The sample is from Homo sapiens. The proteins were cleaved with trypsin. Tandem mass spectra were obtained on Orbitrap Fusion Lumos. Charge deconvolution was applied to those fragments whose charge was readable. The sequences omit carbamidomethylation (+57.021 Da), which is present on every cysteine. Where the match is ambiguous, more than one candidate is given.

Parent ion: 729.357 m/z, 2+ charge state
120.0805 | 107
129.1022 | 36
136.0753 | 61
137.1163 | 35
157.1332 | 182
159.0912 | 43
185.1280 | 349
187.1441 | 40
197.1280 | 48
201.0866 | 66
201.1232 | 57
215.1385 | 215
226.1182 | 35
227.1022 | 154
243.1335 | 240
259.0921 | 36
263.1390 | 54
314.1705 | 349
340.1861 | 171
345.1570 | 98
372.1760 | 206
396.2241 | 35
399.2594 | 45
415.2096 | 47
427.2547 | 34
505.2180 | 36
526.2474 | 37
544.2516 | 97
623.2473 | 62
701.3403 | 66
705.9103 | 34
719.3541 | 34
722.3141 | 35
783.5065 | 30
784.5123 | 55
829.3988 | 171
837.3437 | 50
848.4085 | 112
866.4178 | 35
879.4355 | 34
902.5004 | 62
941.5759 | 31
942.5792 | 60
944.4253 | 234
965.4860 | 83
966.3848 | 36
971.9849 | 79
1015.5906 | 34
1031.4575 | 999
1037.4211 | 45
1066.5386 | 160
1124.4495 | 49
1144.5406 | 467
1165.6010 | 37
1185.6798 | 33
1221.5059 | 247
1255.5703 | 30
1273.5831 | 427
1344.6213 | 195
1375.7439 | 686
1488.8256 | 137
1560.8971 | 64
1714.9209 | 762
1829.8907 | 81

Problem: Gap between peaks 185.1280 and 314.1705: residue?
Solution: The separation is 129.0425, consistent with glutamate (E) at residue mass 129.0426.

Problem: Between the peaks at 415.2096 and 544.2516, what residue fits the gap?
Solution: The peaks are 129.0420 apart, matching glutamate (E) with residue mass 129.0426.

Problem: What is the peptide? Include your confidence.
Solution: LAEISDVWEEMK(+8)
Certainty: very high, 99%
Not ruled out: none

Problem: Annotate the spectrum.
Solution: y8 (1031.4575); y9 (1144.5406); y10 (1273.5831); b2 (185.1280); b3 (314.1705); internal-EI (243.1335); y7 (944.4253); internal-EI-CO (215.1385); y11 (1344.6213); a2 (157.1332); y6 (829.3988); y4 (544.2516); internal-AE (201.0866); internal-IS (201.1232); y3 (415.2096); a4 (399.2594); imm(W) (159.0912); internal-EE (259.0921); y1-H2O (137.1163); b4 (427.2547); y10-H2O (1255.5703)

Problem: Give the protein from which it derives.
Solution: Spectrin beta chain, non-erythrocytic 1 (SPTBN1, Q01082), residues 1037 to 1048.

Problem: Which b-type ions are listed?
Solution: b2, b3 and b4.

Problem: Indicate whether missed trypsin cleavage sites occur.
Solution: Missed cleavages: none.